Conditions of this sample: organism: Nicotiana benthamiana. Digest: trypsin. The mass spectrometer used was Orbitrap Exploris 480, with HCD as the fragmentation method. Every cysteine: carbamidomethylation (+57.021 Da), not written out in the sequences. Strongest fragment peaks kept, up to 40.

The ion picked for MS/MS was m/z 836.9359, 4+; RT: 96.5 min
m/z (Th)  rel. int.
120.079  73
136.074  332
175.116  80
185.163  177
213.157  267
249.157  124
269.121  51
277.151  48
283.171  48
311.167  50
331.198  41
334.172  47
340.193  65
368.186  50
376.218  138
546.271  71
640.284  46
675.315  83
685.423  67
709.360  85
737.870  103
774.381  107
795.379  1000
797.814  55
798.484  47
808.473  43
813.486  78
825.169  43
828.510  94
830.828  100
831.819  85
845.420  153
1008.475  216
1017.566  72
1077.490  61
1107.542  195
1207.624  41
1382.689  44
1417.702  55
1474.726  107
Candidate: VLYLGAASGTTVSHVSDLVGPGGVVYAVEFSHR
Estimated probability: 0.90
Other possibilities: -
Modifications: none
Chemical formula: C151H234N40O46
Error: -1.7 ppm
Explained intensity: 55%
Bond coverage: 11 of 32
Fragment assignments: y_1+ at 175.116, y_4+ at 546.271, y_5+ at 675.315, y_6+ at 774.381, y_7+ at 845.420, y_8+ at 1008.475, y_9+ at 1107.542, y_13+ at 1417.702, y_13++ at 709.360, y_14+ at 1474.726, y_14++ at 737.870, b_2+ at 213.157, b_3+ at 376.218, a_2+ at 185.163, internal-LY-CO at 249.157, internal-GPGG at 269.121, internal-LY at 277.151, internal-VGPG at 311.167, internal-YLG at 334.172, immonium F at 120.079, immonium Y at 136.074